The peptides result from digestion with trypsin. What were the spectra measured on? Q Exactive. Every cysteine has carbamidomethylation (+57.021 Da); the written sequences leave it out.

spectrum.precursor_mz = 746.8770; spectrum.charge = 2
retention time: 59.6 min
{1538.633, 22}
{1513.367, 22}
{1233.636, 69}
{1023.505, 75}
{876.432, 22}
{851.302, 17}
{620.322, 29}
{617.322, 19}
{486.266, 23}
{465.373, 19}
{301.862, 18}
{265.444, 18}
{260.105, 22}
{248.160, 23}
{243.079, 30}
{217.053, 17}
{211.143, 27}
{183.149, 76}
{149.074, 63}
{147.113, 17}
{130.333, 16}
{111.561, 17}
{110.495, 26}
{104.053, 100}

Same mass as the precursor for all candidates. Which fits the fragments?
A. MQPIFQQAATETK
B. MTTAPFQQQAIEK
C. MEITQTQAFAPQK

Answer: A

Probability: 99%
Marked peaks:
  147.113 y1+ +K
  248.160 y2+ +T
  620.322 y6+
  876.432 y8+ +QQ
  1023.505 y9+ +F
  1233.636 y11+ +PI
  260.105 b2+ +MQ
  243.079 b2-NH3+
  183.149 PI-CO internal
  211.143 PI internal
  486.266 QPIF internal
  104.053 imm(M)